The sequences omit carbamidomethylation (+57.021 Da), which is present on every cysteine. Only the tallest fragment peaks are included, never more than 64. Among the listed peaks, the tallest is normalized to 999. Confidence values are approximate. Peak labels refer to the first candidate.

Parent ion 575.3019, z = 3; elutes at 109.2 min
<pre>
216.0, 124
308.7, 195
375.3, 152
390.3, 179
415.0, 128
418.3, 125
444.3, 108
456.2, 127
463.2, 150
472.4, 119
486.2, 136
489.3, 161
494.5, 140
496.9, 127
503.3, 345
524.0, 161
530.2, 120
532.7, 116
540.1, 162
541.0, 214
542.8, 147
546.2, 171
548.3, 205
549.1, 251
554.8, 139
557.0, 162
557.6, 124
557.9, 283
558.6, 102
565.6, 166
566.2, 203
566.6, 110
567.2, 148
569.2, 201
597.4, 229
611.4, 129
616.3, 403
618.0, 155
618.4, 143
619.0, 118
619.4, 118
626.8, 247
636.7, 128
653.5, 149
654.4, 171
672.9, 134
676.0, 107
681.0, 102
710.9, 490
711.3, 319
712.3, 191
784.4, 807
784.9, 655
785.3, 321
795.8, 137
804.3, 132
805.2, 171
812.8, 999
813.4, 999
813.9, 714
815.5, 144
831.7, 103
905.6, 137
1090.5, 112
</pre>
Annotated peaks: {"375.3": "y3", "503.3": "y4", "616.3": "y5", "618.4": "y10^2+", "710.9": "y12^2+", "784.4": "y13^2+", "812.8": "y14^2+", "418.3": "b4", "489.3": "b5", "554.8": "b10^2+", "611.4": "b11^2+", "390.3": "y6^2+ or a4"}
Match: VGFNAVHGYYIQISR
Certainty: very strong
Modified residues: none
Intensity explained: 29%
Backbone bonds with an ion: 8 of 14
From protein: DNA mismatch repair protein MutS (mutS, Q9S6P8)

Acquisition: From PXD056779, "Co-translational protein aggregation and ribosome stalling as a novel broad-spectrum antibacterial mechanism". The analysed material came from Escherichia coli. Experimental condition: material: cells. Digestion enzyme: trypsin. Instrument used: LTQ Orbitrap Elite. MS2 resolution: low (0.5 m/z tolerance).